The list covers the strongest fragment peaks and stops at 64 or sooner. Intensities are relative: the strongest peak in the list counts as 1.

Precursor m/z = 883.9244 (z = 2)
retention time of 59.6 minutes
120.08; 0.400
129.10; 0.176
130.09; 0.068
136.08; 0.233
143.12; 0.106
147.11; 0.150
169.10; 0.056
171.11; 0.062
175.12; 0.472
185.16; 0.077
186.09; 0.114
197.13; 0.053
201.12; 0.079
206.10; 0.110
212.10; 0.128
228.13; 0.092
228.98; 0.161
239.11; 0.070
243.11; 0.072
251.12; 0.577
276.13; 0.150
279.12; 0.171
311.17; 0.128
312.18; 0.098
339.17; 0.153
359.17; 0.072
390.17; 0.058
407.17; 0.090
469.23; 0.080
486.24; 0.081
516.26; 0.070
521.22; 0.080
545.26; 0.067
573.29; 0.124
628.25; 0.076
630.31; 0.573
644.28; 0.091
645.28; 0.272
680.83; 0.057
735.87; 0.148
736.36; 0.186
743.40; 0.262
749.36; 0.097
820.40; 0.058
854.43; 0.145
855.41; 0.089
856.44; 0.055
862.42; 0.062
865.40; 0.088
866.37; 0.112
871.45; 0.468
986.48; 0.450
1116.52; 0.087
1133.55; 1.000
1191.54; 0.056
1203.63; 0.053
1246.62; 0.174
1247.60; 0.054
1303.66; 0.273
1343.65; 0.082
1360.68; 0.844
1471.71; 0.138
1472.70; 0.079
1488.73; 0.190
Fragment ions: 175.12 is y1, 312.18 is y2, 573.29 is y5, 630.31 is y6, 743.40 is y7, 871.45 is y8, 986.48 is y9, 1133.55 is y10, 1246.62 is y11, 1303.66 is y12, 1360.68 is y13, 1488.73 is y14, 279.12 is b2, 407.17 is b3, 521.22 is b5, 854.43 is y8-17, 1116.52 is y10-17, 1343.65 is y13-17, 1471.71 is y14-17, 735.87 is y14-18(2+), 736.36 is y14-17(2+), 251.12 is a2, 143.12 is int. GI-28, 171.11 is int. GI, 186.09 is int. QG, 228.13 is int. GGI, 243.11 is int. QGG, 276.13 is int. FQ, 120.08 is F immonium
Proposed peptide: MFQGGIFDQLGGGFHR
Certainty: 99%
Precursor error: -0.9 ppm
Bond coverage: 12 of 15
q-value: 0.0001
Measured neutral mass: 1765.834 Da
Residues the ladder does not order: M1-F2, G12-F14

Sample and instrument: Recorded for this sample: organism: Metallosphaera javensis; material: whole cells; treatment: none (host monoculture). Peptides were generated by digestion with trypsin. Mass spectrometer: Orbitrap Exploris 480. Fragmentation method: HCD.